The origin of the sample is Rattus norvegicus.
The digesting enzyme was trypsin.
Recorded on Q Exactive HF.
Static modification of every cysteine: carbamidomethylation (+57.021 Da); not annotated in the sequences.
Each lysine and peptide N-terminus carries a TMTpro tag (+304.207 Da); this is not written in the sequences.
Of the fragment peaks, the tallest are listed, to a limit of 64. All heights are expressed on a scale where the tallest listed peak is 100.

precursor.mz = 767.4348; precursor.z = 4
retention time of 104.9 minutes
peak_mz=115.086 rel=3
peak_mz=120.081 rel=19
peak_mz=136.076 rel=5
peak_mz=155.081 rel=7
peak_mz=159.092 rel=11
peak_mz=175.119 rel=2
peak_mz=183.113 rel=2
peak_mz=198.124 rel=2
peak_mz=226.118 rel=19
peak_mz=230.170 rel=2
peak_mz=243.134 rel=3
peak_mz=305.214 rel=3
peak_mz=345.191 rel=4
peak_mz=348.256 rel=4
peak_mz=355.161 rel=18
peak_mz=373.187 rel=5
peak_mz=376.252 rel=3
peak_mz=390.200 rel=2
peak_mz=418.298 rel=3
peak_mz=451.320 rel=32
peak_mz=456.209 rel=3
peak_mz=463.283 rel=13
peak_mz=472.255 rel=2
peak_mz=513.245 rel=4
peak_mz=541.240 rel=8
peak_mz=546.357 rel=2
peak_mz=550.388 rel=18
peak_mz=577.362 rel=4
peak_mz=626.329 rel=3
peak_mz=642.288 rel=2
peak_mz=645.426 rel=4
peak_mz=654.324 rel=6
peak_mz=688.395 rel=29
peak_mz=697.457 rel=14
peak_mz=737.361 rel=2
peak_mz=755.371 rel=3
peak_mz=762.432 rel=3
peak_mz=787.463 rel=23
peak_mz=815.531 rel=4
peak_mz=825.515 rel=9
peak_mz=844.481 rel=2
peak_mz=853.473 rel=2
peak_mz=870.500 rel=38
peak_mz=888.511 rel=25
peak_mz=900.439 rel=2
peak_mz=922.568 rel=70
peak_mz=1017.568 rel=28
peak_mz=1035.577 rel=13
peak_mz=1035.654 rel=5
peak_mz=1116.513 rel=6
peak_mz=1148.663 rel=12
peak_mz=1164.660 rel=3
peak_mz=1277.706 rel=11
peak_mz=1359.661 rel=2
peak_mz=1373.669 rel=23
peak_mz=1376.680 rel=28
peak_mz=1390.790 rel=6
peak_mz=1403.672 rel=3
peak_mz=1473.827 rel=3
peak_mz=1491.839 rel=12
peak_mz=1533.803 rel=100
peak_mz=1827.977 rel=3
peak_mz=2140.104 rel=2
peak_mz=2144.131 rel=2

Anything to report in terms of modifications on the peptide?
None.

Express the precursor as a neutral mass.
Applying (m/z − 1.00728) × 4 yields 3065.710 Da.

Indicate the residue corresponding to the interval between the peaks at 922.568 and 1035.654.
Peak-to-peak difference 113.086; matches leucine or isoleucine (L/I), residue mass 113.084.

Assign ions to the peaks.
imm(F) 120.081; int(PG) 155.081; imm(W) 159.092; int(PQ-CO) 198.124; int(PQ) 226.118; int(LE) 243.134; tag ion 305.214; a(1) 348.256; int(PQE) 355.161; int(PGAF) 373.187; b(1) 376.252; int(FLE) 390.200; y(1) 451.320; int(TPQE) 456.209; b(2) 463.283; int(PGAFV) 472.255; int(PQEW) 541.240; y(2) 550.388; int(PQEWL) 654.324; b(4) 688.395; y(3) 697.457; b(5) 787.463; y(5) 825.515; b(6)-H2O 870.500; b(6) 888.511; y(6) 922.568; b(7)-H2O 1017.568; b(7) 1035.577; y(7) 1035.654; b(8) 1148.663; b(9) 1277.706; b(10) 1390.790; b(11)-H2O 1473.827; b(11) 1491.839; b(14)-H2O 1827.977

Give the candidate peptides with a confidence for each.
#1 ASPQVTFLELTPQEWLPGAFVK (99%)

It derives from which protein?
Pyridine nucleotide-disulfide oxidoreductase domain-containing protein 2 (Pyroxd2, Q68FT3), residues 342 to 363.

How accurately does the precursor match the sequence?
The error is +0.5 ppm relative to the theoretical m/z of 767.4344.